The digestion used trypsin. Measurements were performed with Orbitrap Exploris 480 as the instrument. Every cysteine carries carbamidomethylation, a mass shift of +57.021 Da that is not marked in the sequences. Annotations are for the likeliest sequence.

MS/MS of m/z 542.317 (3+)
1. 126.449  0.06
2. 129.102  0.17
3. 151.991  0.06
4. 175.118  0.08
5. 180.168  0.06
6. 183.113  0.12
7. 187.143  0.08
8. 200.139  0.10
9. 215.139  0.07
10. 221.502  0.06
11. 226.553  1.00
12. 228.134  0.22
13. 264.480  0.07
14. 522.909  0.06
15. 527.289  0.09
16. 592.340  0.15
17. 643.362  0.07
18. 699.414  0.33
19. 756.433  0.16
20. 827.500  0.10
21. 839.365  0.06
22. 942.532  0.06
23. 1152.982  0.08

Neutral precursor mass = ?
1623.929 Da, i.e. (m/z − 1.00728) × 3.

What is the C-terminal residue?
R = arginine.

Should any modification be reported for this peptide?
None.

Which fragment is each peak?
175.118  y1
200.139  a2
228.134  b2
527.289  y9-NH3²⁺
592.340  y10²⁺
699.414  y6
756.433  y13²⁺
827.500  y7
942.532  y8

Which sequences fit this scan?
INLTLQDKPGELKR, 99%

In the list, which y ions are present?
y1, y6, y7, y8, y10 and y13.

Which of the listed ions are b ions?
b2.